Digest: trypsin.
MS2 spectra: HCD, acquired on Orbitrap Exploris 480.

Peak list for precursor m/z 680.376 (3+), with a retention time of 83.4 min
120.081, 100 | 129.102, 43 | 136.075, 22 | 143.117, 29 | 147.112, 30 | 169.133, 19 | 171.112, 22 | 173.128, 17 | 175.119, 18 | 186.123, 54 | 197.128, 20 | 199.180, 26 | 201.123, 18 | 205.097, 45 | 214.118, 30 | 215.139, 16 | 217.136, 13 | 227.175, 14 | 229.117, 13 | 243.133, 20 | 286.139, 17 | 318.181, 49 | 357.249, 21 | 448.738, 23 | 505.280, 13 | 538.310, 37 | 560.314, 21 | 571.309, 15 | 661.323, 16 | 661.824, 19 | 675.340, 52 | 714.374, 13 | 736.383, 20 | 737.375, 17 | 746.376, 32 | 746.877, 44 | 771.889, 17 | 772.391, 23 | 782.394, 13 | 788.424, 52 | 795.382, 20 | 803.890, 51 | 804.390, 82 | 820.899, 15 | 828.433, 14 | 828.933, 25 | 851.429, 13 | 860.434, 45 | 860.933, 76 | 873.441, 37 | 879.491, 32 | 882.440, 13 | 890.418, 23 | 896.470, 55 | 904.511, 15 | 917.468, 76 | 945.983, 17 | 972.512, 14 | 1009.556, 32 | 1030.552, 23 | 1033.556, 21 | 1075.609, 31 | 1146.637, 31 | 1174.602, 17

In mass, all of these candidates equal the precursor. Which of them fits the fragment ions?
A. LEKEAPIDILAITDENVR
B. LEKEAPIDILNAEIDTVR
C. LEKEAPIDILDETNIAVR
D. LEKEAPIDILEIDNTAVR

D, sequence LEKEAPIDILEIDNTAVR.

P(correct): 99%
Assigned peaks: 917.468 [y8], 896.470 [b8], 788.424 [y7], 675.340 [y6], 1009.556 [b9], 1030.552 [y9], 448.738 [b8++], 560.314 [y5], 243.133 [b2], 175.119 [y1], 215.139 [a2], 571.309 [b5], 505.280 [b9++]
Probable second peptide in the scan: FGILDGLM(+15.99)TTVHSTTATQK, charge 3, m/z 679.68; its peaks: 147.112 [y1], 205.097 [b2], 318.181 [b3], 736.383 [y7], 873.441 [y8], 972.512 [y9], 1174.602 [y11]